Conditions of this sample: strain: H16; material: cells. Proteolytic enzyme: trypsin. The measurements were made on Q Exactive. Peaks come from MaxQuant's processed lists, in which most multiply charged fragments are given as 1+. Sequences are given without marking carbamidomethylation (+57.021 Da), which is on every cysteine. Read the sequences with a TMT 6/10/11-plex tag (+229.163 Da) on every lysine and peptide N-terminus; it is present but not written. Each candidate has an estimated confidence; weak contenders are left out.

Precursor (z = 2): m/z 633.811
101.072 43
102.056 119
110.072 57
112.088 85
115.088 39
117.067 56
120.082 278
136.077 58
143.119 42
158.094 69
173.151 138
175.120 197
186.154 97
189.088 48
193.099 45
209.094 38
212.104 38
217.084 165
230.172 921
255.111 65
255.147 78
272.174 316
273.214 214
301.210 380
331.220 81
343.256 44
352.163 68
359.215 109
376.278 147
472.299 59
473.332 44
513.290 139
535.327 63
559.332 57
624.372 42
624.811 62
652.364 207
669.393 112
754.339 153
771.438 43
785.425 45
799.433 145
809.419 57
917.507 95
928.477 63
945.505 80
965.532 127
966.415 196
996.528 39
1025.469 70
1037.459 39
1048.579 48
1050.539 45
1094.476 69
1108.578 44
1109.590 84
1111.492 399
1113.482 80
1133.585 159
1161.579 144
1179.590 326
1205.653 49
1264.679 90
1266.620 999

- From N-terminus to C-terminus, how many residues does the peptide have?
  Peptide length = 9 residues.

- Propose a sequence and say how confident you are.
  APDRFESES
Estimated probability: 98%

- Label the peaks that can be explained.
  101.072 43 n/a
102.056 119 imm(E)
110.072 57 n/a
112.088 85 imm(R-NH3)
115.088 39 n/a
117.067 56 n/a
120.082 278 imm(F)
136.077 58 n/a
143.119 42 n/a
158.094 69 n/a
173.151 138 n/a
175.120 197 n/a
186.154 97 n/a
189.088 48 n/a
193.099 45 n/a
209.094 38 n/a
212.104 38 n/a
217.084 165 y2-H2O+
230.172 921 tag ion
255.111 65 n/a
255.147 78 n/a
272.174 316 n/a
273.214 214 a1+
301.210 380 b1+
331.220 81 n/a
343.256 44 n/a
352.163 68 n/a
359.215 109 n/a
376.278 147 n/a
472.299 59 n/a
473.332 44 n/a
513.290 139 b3+
535.327 63 n/a
559.332 57 n/a
624.372 42 n/a
624.811 62 precursor-H2O++
652.364 207 b4-NH3+
669.393 112 b4+
754.339 153 y6+
771.438 43 n/a
785.425 45 n/a
799.433 145 b5-NH3+
809.419 57 n/a
917.507 95 a6+
928.477 63 b6-NH3+
945.505 80 b6+
965.532 127 n/a
966.415 196 y8+
996.528 39 n/a
1025.469 70 n/a
1037.459 39 n/a
1048.579 48 n/a
1050.539 45 n/a
1094.476 69 n/a
1108.578 44 n/a
1109.590 84 n/a
1111.492 399 n/a
1113.482 80 n/a
1133.585 159 a8+
1161.579 144 b8+
1179.590 326 n/a
1205.653 49 n/a
1264.679 90 n/a
1266.620 999 precursor+

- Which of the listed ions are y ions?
  y6 and y8.

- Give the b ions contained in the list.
  b1, b3, b4, b6 and b8.

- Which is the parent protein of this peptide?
  Thymidylate kinase (tmk, Q0KBC0), residues 150 to 158.

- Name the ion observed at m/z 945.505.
  Assignment for m/z 945.505: b6+, i.e. the first 6 residues (APDRFE), charge 1+.